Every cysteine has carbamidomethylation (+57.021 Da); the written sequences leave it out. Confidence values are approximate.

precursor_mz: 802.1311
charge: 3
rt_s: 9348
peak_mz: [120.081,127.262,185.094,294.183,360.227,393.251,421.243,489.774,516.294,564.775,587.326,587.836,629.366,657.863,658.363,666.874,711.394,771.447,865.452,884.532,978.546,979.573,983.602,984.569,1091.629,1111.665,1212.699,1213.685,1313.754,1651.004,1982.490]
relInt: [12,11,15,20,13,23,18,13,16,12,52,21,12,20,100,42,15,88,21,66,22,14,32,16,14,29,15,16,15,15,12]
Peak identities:
516.294: y_4
587.326: y_5 +A
658.363: y_6 +A
771.447: y_7 +L
884.532: y_8 +I
983.602: y_9 +V
1111.665: y_11 +GA
1212.699: y_12 +T
1313.754: y_13 +T
865.452: b_8
978.546: b_9 +L
1091.629: b_10 +L
421.243: b_4-NH3
Sequences that fit:
1. QPLVPIGCLLTTGAVILAAQNVR	0.99
Chemical formula: C107H186N30O30S; Precursor mass error: +1.8 ppm; Share of listed intensity explained: 62%; Cleavages seen: 11 of 22; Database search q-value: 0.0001; Source protein: Respiratory supercomplex factor 1, mitochondrial (RCF1, Q03713); Position in protein: 31-53; Precursor neutral mass: 2403.371 Da; Residues the ladder does not order: Q1-C8, G13-A14, Q20-R23

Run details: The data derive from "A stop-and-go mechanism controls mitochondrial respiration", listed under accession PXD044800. Source species: Saccharomyces cerevisiae. Experimental condition: material: mitochondria. Enzymatic digestion was performed using trypsin. Data acquired on Orbitrap Exploris 480.